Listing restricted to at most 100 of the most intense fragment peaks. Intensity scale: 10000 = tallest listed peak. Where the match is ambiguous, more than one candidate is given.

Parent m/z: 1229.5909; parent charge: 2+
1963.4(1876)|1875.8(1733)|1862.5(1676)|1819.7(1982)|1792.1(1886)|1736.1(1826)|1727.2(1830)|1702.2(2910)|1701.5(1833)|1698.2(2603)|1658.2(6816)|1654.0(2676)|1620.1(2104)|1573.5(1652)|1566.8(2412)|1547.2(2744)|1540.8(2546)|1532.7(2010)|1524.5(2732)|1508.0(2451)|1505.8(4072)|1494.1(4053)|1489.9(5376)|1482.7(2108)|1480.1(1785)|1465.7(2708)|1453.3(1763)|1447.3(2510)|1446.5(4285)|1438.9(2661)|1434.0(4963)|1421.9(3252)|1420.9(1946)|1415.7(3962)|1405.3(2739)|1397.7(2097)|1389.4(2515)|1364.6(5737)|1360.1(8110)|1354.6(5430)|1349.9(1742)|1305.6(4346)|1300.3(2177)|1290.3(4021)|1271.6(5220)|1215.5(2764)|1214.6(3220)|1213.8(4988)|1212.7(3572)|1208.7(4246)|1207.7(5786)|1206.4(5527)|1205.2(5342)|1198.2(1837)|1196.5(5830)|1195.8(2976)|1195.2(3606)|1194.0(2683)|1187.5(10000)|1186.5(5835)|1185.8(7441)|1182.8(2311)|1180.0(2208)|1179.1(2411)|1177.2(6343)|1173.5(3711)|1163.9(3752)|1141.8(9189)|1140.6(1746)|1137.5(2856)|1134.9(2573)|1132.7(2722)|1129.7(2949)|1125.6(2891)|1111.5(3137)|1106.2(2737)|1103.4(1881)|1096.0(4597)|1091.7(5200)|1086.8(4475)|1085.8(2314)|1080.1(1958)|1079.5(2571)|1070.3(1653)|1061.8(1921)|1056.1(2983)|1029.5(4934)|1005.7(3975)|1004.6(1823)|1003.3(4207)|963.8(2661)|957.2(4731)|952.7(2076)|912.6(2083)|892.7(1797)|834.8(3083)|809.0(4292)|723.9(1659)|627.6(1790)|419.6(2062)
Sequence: FSGGFDISTIQDVQASGNMSALGR
Match confidence: fairly confident
Modified residues: none; Chemical formula: C104H164N30O37S; Monoisotopic mass: 2457.1594 Da; Explained intensity: 9%; Cleavages seen: 7 of 23; Precursor neutral mass: 2457.167 Da; Residues the ladder does not order: F1-T9, D12-V13, G17-R24
Peaks accounted for: 892.7 y9, 912.6 b9, 963.8 y10, 1091.7 y11, 1125.6 a11, 1305.6 y13, 1349.9 b13-H2O, 1434.0 y14, 1566.8 b15, 1654.0 b16

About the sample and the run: The specimen is from Selaginella moellendorffii. Conditions of this sample: run type: fraction series; material: green tissue; extract: native protein extract, size exclusion chromatography; fraction: SEC fraction 33. Digestion: trypsin. Mass spectrometer: Orbitrap Fusion Lumos. Expect fragment mass errors of up to 0.5 m/z.